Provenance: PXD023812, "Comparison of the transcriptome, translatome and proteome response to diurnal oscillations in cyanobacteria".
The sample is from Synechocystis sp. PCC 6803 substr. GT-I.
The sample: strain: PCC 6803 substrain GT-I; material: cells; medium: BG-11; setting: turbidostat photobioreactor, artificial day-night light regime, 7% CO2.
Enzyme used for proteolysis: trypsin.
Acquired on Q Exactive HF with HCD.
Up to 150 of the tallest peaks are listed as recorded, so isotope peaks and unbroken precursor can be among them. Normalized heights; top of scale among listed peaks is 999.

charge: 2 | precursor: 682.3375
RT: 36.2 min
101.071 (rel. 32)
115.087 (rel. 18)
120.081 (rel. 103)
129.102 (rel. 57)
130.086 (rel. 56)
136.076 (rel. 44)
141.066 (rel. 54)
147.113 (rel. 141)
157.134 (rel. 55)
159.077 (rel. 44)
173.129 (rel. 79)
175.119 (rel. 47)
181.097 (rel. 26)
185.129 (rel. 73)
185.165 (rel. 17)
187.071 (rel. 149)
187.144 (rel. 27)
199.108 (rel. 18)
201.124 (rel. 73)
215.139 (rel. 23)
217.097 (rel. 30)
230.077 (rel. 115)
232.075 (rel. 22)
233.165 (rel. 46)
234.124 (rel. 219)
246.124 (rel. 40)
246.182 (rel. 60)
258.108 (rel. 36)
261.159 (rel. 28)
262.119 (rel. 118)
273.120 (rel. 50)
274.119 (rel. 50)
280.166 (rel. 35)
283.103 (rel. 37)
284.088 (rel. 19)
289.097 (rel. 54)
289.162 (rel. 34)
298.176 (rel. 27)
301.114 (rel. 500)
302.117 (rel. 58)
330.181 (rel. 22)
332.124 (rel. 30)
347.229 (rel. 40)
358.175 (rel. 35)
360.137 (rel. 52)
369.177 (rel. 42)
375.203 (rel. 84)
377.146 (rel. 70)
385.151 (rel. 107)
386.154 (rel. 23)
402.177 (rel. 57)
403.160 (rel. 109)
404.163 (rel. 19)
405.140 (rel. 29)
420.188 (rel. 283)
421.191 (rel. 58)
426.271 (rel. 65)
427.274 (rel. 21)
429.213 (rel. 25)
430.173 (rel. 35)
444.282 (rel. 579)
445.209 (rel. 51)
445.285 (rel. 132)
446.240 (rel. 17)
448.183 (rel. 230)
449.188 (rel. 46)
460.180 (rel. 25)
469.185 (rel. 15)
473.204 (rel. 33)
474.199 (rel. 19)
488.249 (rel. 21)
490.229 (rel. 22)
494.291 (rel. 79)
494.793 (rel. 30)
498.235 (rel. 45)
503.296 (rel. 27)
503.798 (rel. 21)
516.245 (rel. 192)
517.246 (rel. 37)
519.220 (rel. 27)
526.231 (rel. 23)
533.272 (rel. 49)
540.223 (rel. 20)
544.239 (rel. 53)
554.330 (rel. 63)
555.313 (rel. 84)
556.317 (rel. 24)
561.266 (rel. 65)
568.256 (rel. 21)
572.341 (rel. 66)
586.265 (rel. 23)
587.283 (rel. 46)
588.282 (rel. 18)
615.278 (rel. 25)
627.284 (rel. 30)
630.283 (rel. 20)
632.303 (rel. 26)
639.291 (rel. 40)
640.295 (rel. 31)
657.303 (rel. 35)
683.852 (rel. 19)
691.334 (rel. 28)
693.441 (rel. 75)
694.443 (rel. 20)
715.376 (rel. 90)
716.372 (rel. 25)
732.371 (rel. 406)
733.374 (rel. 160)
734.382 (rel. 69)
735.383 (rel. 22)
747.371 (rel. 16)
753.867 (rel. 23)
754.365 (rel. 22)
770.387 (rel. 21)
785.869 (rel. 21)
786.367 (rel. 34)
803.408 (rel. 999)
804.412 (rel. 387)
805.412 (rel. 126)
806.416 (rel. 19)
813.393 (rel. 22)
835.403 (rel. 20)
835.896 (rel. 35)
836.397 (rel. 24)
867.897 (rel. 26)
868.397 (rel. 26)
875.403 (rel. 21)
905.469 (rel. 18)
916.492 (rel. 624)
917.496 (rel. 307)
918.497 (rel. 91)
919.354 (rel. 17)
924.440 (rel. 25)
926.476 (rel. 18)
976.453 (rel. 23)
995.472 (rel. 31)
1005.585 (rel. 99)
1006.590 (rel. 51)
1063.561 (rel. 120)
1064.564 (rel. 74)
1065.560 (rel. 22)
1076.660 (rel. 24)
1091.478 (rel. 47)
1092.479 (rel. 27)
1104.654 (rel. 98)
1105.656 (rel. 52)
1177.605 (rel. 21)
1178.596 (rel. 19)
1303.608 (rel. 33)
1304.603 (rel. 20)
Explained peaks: 101.071 [immonium Q], 120.081 [immonium F], 129.102 [y1-H2O], 130.086 [y1-NH3], 147.113 [y1], 157.134 [internal LA-CO], 159.077 [a2], 173.129 [internal TV-CO], 181.097 [internal PT-H2O], 185.129 [internal LA], 187.071 [b2], 199.108 [internal PT], 201.124 [internal TV], 230.077 [internal DN], 232.075 [internal AC[+57.0215]], 233.165 [internal FL-CO], 234.124 [internal NF-CO], 246.182 [y2], 261.159 [internal FL], 262.119 [internal NF], 273.120 [a3], 280.166 [internal PTV-H2O], 283.103 [b3-H2O], 284.088 [b3-NH3], 289.097 [internal C[+57.0215]Q], 298.176 [internal PTV], 301.114 [b3], 302.117 [b3 13C], 347.229 [y3], 358.175 [y6-NH3^2], 375.203 [internal NFL], 377.146 [internal DNF], 420.188 [a4], 421.191 [a4 13C], 426.271 [y4-H2O], 427.274 [y4-H2O 13C], 430.173 [b4-H2O], 444.282 [y4], 445.285 [y4 13C], 446.240 [internal NFLA], 448.183 [b4], 449.188 [b4 13C], 490.229 [internal DNFL], 533.272 [a5], 544.239 [b5-NH3], 554.330 [y5-H2O], 555.313 [y5-NH3], 556.317 [y5-NH3 13C], 561.266 [b5], 572.341 [y5], 615.278 [b6-NH3], 632.303 [b6], 732.371 [y6], 733.374 [y6 13C], 734.382 [y6 13C2], 735.383 [y6 13C3], 803.408 [y7], 804.412 [y7 13C], 805.412 [y7 13C2], 806.416 [y7 13C3], 916.492 [y8], 917.496 [y8 13C], 918.497 [y8 13C2], 1063.561 [y9], 1064.564 [y9 13C], 1065.560 [y9 13C2], 1177.605 [y10]
First choice: ADNFLAC[+57.0215]QPTVK [very strong, 99%]
Formula: C59H94N16O19S
Theoretical neutral mass: 1362.6602 Da
Error: +0.2 ppm
Explained intensity: 72%
From protein: Slr1572 protein (slr1572, P74605)
Neutral mass: 1362.660 Da